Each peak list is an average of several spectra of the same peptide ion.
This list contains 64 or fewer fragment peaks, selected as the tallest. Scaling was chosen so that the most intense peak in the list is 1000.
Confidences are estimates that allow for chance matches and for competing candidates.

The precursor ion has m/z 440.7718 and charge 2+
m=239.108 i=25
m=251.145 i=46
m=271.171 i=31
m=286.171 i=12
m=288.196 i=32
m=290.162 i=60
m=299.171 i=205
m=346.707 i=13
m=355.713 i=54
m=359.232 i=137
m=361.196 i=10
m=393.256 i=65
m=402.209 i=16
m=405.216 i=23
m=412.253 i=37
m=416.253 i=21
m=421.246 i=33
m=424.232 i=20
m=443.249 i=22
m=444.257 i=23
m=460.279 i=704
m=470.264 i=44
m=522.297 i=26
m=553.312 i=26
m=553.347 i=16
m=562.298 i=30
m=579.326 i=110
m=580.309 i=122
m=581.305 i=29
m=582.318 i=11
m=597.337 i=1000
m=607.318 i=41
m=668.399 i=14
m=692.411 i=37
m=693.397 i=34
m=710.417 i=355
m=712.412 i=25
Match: GLIHTALR
Confidence: very strong
Alternative assignments: none
Elemental formula: C39H69N13O10
Share of listed intensity explained: 91%
Backbone bonds with an ion: 6 of 7
Residues the ladder does not order: L7-R8
Annotated peaks: internal HT 239.108, internal IH 251.145, y2-NH3 271.171, internal TAL 286.171, y2 288.196, y5-H2O(2+) 290.162, y5(2+) 299.171, y6-H2O(2+) 346.707, y6(2+) 355.713, y3 359.232, a4 393.256, y7(2+) 412.253, b4 421.246, y4-NH3 443.249, y4 460.279, b5 522.297, y5-H2O 579.326, y5-NH3 580.309, y5-NH3 isotope 581.305, y5-NH3 2nd isotope 582.318, y5 597.337, y6-H2O 692.411, y6-NH3 693.397, y6 710.417

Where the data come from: Source organism: Zea mays. Fragmentation technique: CID.